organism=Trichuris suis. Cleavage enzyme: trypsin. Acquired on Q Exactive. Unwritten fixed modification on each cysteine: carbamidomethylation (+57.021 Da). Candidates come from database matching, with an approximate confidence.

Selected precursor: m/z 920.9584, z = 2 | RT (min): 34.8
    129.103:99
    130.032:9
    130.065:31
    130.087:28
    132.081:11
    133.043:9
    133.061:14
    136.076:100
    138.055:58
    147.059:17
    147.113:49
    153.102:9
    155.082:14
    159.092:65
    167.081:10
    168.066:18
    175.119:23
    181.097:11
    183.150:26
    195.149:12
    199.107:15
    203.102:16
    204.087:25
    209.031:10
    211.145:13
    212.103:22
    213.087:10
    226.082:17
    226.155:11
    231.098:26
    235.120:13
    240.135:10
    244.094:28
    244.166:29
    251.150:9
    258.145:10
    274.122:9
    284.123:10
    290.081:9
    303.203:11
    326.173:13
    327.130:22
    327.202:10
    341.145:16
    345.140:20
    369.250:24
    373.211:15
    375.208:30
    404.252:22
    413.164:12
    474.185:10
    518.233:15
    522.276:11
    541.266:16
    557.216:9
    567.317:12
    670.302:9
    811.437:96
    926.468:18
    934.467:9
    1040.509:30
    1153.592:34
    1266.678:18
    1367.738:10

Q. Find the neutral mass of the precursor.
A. Evaluating 2 × (m/z − 1.00728) gives 1839.902 Da.

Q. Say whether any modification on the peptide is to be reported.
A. No, there is none to report.

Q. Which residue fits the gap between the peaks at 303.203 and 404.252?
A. Between the peaks lies a gap of 101.049, matching threonine (T), for which the residue mass is 101.048.

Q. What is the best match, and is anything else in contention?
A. TENETLLNDPFYTGVK [0.99]

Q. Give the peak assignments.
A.
147.113  y1
303.203  y3
404.252  y4
567.317  y5
811.437  y7
926.468  y8
1040.509  y9
1153.592  y10
1266.678  y11
1367.738  y12
231.098  b2
345.140  b3
474.185  b4
129.103  y1-H2O
130.087  y1-NH3
213.087  b2-H2O
327.130  b3-H2O
557.216  b5-H2O
670.302  b6-H2O
203.102  a2
240.135  int TGV-H2O
258.145  int TGV
136.076  imm. Y

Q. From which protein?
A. Malic enzyme (M513_03287, A0A085MF52), residues 214 to 229.

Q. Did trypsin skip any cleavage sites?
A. Missed sites: 0.